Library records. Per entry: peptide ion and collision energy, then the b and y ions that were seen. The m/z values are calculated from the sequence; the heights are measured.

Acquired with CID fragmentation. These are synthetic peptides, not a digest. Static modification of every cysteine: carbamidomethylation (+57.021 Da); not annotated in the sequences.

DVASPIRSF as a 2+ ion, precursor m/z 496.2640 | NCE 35
1. 166.086:3 <y1>
2. 215.103:41 <b2>
3. 253.118:10 <y2>
4. 286.140:27 <b3>
5. 310.182:11 <y5++>
6. 353.698:3 <y6++>
7. 373.172:59 <b4>
8. 389.216:14 <y7++>
9. 409.219:8 <y3>
10. 413.725:4 <b8++>
11. 438.751:5 <y8++>
12. 470.225:4 <b5>
13. 522.303:4 <y4>
14. 583.309:5 <b6>
15. 619.356:100 <y5>
16. 706.388:47 <y6>
17. 739.410:12 <b7>
18. 777.425:77 <y7>
19. 826.442:4 <b8>

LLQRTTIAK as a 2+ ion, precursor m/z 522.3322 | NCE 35
1. 218.150:22 <y2>
2. 409.248:22 <y7++>
3. 432.282:6 <y4>
4. 465.790:33 <y8++>
5. 689.430:11 <y6>
6. 713.430:22 <b6>
7. 817.489:28 <y7>
8. 826.515:67 <b7>
9. 897.552:100 <b8>

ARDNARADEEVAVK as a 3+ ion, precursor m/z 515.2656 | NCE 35
1. 228.146:2 <b2>
2. 246.181:3 <y2>
3. 317.218:1 <y3>
4. 343.172:6 <b3>
5. 416.287:4 <y4>
6. 435.712:21 <b8++>
7. 500.234:6 <b9++>
8. 545.329:2 <y5>
9. 564.755:27 <b10++>
10. 601.312:9 <y11++>
11. 614.289:15 <b11++>
12. 649.808:100 <b12++>
13. 658.826:6 <y12++>
14. 674.372:4 <y6>
15. 699.342:32 <b13++>

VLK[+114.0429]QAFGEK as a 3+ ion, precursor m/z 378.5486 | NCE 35
1. 147.113:2 <y1>
2. 213.160:28 <b2>
3. 228.152:8 <b3++>
4. 240.626:17 <y4++>
5. 276.155:8 <y2>
6. 292.182:23 <b4++>
7. 327.700:29 <b5++>
8. 333.177:49 <y3>
9. 340.174:5 <y6++>
10. 401.235:17 <b6++>
11. 429.745:3 <b7++>
12. 455.298:5 <b3>
13. 461.243:100 <y7++>
14. 480.245:62 <y4>
15. 494.267:2 <b8++>
16. 517.785:19 <y8++>
17. 551.282:38 <y5>
18. 583.356:6 <b4>
19. 654.393:7 <b5>
20. 679.341:4 <y6>

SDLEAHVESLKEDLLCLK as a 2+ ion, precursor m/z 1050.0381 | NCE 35
1. 445.193:4 <b4>
2. 484.720:2 <b9++>
3. 609.842:7 <y10++>
4. 646.396:1 <y5>
5. 674.363:2 <y11++>
6. 727.344:2 <b13++>
7. 752.357:1 <b7>
8. 761.423:4 <y6>
9. 783.886:1 <b14++>
10. 827.945:2 <y14++>
11. 890.465:39 <y7>
12. 892.467:3 <y15++>
13. 920.443:3 <b16++>
14. 949.009:2 <y16++>
15. 968.432:2 <b9>
16. 976.985:13 <b17++>
17. 1006.522:5 <y17++>
18. 1018.560:19 <y8>
19. 1209.611:100 <b11>
20. 1218.676:1 <y10>
21. 1338.654:17 <b12>
22. 1347.719:1 <y11>
23. 1446.787:1 <y12>
24. 1453.681:22 <b13>
25. 1583.846:3 <y13>
26. 1654.883:7 <y14>
27. 1783.926:5 <y15>
28. 1952.963:3 <b17>

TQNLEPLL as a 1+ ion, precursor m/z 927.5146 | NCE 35
1. 342.239:10 <y3>
2. 344.156:5 <b3>
3. 457.241:10 <b4>
4. 471.281:9 <y4>
5. 584.365:2 <y5>
6. 586.283:100 <b5>
7. 683.336:3 <b6>
8. 698.408:3 <y6>
9. 796.420:34 <b7>
10. 826.467:2 <y7>

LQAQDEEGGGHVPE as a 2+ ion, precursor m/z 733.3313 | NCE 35
1. 242.150:17 <b2>
2. 245.113:44 <y2>
3. 313.187:8 <b3>
4. 326.656:2 <y7++>
5. 344.182:6 <y3>
6. 391.177:2 <y8++>
7. 441.246:4 <b4>
8. 455.699:1 <y9++>
9. 481.241:2 <y4>
10. 513.212:2 <y10++>
11. 538.262:8 <y5>
12. 556.273:11 <b5>
13. 561.744:8 <b11++>
14. 577.241:3 <y11++>
15. 595.283:9 <y6>
16. 611.278:14 <b12++>
17. 612.760:17 <y12++>
18. 652.305:28 <y7>
19. 659.805:7 <b13++>
20. 676.789:7 <y13++>
21. 685.315:12 <b6>
22. 781.348:22 <y8>
23. 814.358:11 <b7>
24. 871.379:5 <b8>
25. 910.390:22 <y9>
26. 928.401:3 <b9>
27. 985.422:3 <b10>
28. 1025.417:31 <y10>
29. 1122.481:10 <b11>
30. 1153.476:17 <y11>
31. 1221.549:100 <b12>
32. 1224.513:91 <y12>

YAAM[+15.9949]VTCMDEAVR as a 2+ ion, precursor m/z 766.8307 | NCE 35
1. 235.108:4 <b2>
2. 274.187:3 <y2>
3. 306.145:5 <b3>
4. 345.224:6 <y3>
5. 360.671:2 <y6++>
6. 453.180:11 <b4>
7. 474.267:10 <y4>
8. 552.249:18 <b5>
9. 589.294:16 <y5>
10. 614.262:11 <y10++>
11. 649.781:41 <y11++>
12. 653.296:9 <b6>
13. 685.299:5 <y12++>
14. 720.334:17 <y6>
15. 813.327:4 <b7>
16. 880.365:42 <y7>
17. 944.367:4 <b8>
18. 981.413:100 <y8>
19. 1059.394:8 <b9>
20. 1080.481:43 <y9>
21. 1188.437:5 <b10>
22. 1227.517:11 <y10>
23. 1259.474:4 <b11>
24. 1298.554:6 <y11>
25. 1358.542:12 <b12>

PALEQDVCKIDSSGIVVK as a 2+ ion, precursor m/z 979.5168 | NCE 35
1. 282.181:3 <b3>
2. 345.250:19 <y3>
3. 411.224:21 <b4>
4. 458.334:3 <y4>
5. 459.269:1 <y9++>
6. 515.355:10 <y5>
7. 521.255:4 <b9++>
8. 523.316:4 <y10++>
9. 539.282:30 <b5>
10. 577.797:1 <b10++>
11. 602.387:13 <y6>
12. 603.332:5 <y11++>
13. 635.311:12 <b11++>
14. 652.866:4 <y12++>
15. 654.309:56 <b6>
16. 678.827:5 <b12++>
17. 689.419:85 <y7>
18. 710.379:4 <y13++>
19. 722.343:6 <b13++>
20. 750.854:23 <b14++>
21. 753.378:48 <b7>
22. 774.409:17 <y14++>
23. 804.446:61 <y8>
24. 807.396:41 <b15++>
25. 838.930:22 <y15++>
26. 856.930:60 <b16++>
27. 895.472:74 <y16++>
28. 906.464:34 <b17++>
29. 913.408:31 <b8>
30. 917.530:58 <y9>
31. 930.990:18 <y17++>
32. 1041.503:31 <b9>
33. 1045.625:34 <y10>
34. 1154.587:43 <b10>
35. 1205.656:78 <y11>
36. 1269.614:100 <b11>
37. 1304.724:56 <y12>
38. 1356.646:15 <b12>
39. 1419.751:37 <y13>
40. 1443.678:9 <b13>
41. 1500.700:7 <b14>
42. 1547.810:24 <y14>
43. 1613.784:37 <b15>
44. 1676.852:7 <y15>
45. 1712.852:20 <b16>
46. 1811.921:4 <b17>

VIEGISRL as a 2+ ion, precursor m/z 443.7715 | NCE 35
1. 132.102:2 <y1>
2. 213.160:39 <b2>
3. 244.663:1 <y4++>
4. 288.203:5 <y2>
5. 337.695:5 <y6++>
6. 342.202:16 <b3>
7. 375.235:20 <y3>
8. 378.224:19 <b7++>
9. 394.237:3 <y7++>
10. 399.224:5 <b4>
11. 488.319:6 <y4>
12. 512.308:13 <b5>
13. 545.341:33 <y5>
14. 599.340:5 <b6>
15. 674.383:100 <y6>
16. 755.441:10 <b7>
17. 787.467:2 <y7>

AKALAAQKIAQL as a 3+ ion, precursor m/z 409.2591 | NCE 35
1. 132.102:5 <y1>
2. 200.139:1 <b2>
3. 260.160:2 <y2>
4. 263.671:4 <b6++>
5. 327.700:8 <b7++>
6. 331.198:1 <y3>
7. 350.721:3 <y6++>
8. 384.261:2 <b4>
9. 386.240:3 <y7++>
10. 391.748:9 <b8++>
11. 444.282:2 <y4>
12. 448.290:4 <b9++>
13. 455.298:4 <b5>
14. 483.808:12 <b10++>
15. 513.819:1 <y10++>
16. 526.335:4 <b6>
17. 547.838:100 <b11++>
18. 572.377:3 <y5>
19. 654.393:2 <b7>

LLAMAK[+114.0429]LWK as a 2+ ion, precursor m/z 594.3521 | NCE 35
1. 227.175:34 <b2>
2. 298.213:23 <b3>
3. 333.192:29 <y2>
4. 344.711:2 <y4++>
5. 371.718:3 <b6++>
6. 380.229:1 <y5++>
7. 428.260:2 <b7++>
8. 429.253:18 <b4>
9. 445.749:3 <y6++>
10. 446.276:20 <y3>
11. 481.268:56 <y7++>
12. 500.290:14 <b5>
13. 521.299:7 <b8++>
14. 537.810:44 <y8++>
15. 688.414:33 <y4>
16. 742.428:19 <b6>
17. 759.451:65 <y5>
18. 855.512:27 <b7>
19. 890.492:39 <y6>
20. 961.529:100 <y7>
21. 1041.591:33 <b8>
22. 1074.613:4 <y8>